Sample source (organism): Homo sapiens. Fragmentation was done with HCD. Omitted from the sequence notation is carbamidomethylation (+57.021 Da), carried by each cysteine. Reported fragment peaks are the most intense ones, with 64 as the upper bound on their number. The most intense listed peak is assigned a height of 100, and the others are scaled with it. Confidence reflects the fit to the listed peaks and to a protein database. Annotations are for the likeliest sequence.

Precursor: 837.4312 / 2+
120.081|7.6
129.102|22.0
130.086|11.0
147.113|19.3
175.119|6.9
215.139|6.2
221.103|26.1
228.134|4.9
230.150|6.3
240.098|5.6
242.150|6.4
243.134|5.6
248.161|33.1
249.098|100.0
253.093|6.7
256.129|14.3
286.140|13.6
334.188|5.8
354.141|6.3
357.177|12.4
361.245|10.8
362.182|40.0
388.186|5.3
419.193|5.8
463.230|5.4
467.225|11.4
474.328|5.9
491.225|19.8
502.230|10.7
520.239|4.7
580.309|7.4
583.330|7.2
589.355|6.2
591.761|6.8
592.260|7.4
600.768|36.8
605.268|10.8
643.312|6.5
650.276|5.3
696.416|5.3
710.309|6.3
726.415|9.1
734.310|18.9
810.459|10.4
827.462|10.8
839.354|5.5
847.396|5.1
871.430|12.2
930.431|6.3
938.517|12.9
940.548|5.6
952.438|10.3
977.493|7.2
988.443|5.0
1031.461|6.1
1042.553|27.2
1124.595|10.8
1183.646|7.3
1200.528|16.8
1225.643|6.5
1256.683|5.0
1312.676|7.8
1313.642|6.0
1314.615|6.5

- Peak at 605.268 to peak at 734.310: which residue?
  The spacing of 129.042 matches glutamate (E), whose residue mass is 129.043.

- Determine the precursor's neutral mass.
  Evaluating 2 × (m/z − 1.00728) gives 1672.848 Da.

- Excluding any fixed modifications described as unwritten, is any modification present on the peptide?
  Yes. Modification(s): cyclisation to pyroglutamate on the N-terminus.

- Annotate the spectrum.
  - y1, 147.113
- y2, 248.161
- y3, 361.245
- y4, 474.328
- y5, 589.355
- y6, 726.415
- y7, 827.462
- y8, 940.548
- y11, 1312.676
- b2, 249.098
- b3, 362.182
- b4, 491.225
- b5, 605.268
- b6, 734.310
- b7, 847.396
- b10, 1200.528
- b10++, 600.768
- y1-H2O, 129.102
- y1-NH3, 130.086
- y2-H2O, 230.150
- b8-H2O, 930.431
- b10-H2O++, 591.761
- b10-NH3++, 592.260
- a2, 221.103
- a3, 334.188
- a4, 463.230
- internal LT, 215.139
- internal LE, 243.134
- internal HD, 253.093
- internal THD, 354.141
- internal LEN, 357.177
- internal LTHD, 467.225

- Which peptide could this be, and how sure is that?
  [Gln->pyro-Glu]-QHLENELTHDIITK
Probability: 99%

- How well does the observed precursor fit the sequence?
  Error in ppm: +3.5 (calculated m/z 837.4283).